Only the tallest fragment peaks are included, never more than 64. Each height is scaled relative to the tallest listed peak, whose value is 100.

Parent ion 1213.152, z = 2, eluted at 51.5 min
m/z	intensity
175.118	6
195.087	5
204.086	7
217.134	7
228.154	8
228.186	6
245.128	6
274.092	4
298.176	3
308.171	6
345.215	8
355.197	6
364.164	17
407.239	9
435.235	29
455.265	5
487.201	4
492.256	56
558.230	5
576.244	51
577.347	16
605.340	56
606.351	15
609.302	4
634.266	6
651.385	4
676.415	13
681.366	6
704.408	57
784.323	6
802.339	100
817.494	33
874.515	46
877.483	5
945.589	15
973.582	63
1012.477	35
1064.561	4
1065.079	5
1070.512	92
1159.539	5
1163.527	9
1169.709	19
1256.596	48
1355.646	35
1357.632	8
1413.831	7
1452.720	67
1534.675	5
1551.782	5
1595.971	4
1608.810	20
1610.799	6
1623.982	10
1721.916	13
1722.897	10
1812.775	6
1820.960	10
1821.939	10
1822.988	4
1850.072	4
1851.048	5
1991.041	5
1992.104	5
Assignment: [Formyl]-AVVHGIVLGVPVPFPIPEPDGC[Carbamidomethyl]K
Est. probability: 35%
Could also be: none
Neutral mass: 2424.289 Da
Annotation:
364.164 → y3
576.244 → y5
802.339 → y7
1012.477 → y9
1159.539 → y10
1256.596 → y11
1452.720 → y13
1551.782 → y14
1608.810 → y15
1820.960 → y17
1064.561 → y20++
298.176 → b3
435.235 → b4
492.256 → b5
605.340 → b6
704.408 → b7
817.494 → b8
874.515 → b9
973.582 → b10
1169.709 → b12
1413.831 → b14
1850.072 → b18
558.230 → y5-H2O
784.323 → y7-H2O
407.239 → a4
577.347 → a6
676.415 → a7
945.589 → a10
195.087 → int. HG
217.134 → int. PF-CO
245.128 → int. PF
308.171 → int. HGI
455.265 → int. PFPI
651.385 → int. PVPFPI

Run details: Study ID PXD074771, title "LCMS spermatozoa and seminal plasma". Material from Equus caballus was analysed. The sample: material: spermatozoa (semen pellet). The protease here was trypsin. Spectra were recorded on Q Exactive HF using HCD fragmentation.